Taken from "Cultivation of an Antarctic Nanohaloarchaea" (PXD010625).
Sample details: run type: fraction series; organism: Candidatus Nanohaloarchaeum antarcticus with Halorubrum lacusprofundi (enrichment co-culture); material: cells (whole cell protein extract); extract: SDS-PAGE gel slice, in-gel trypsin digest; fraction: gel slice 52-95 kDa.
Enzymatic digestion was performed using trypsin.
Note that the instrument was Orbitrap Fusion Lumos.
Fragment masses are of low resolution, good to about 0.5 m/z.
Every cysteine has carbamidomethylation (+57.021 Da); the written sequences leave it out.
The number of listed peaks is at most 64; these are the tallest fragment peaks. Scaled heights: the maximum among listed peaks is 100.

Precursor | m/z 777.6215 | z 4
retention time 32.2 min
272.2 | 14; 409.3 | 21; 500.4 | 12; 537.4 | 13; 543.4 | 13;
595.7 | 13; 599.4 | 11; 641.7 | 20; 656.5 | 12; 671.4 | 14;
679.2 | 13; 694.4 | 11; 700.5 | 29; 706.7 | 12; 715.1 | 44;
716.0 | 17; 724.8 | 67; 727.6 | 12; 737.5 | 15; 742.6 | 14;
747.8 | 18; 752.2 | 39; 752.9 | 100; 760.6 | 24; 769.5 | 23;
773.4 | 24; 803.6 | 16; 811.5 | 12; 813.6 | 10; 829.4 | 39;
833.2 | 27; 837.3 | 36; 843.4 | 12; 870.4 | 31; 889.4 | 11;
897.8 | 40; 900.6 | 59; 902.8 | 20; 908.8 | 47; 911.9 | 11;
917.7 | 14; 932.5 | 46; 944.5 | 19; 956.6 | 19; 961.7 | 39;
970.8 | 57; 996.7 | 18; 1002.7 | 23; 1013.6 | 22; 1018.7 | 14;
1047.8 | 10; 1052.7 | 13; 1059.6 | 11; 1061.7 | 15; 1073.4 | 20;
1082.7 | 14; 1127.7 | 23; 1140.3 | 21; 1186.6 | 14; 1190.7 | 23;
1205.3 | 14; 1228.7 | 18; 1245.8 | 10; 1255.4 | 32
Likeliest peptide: TPDGDVTEEEIKQ(+0.98)YCLTNLAEYKHPR (tentative) or TPDGDVTEEEIKQYCLTN(+0.98)LAEYKHPR (tentative)
Marked peaks (best match):
y(2)	272.2
y(3)	409.3
y(4)	537.4
y(5)	700.5
y(6)	829.4
y(7)	900.6
y(8)	1013.6
y(9)	1127.7
y(10)	1228.7
y(11)++	671.4
y(13)++	833.2
y(14)++	897.8
y(15)++	961.7
y(15)+++	641.7
y(17)++	1082.7
y(23)+++	932.5
y(24)+++	970.8
b(9)	944.5
b(10)	1073.4
b(11)	1186.6
b(20)++	1140.3
y(6)-H2O	811.5
parent-H2O++++	773.4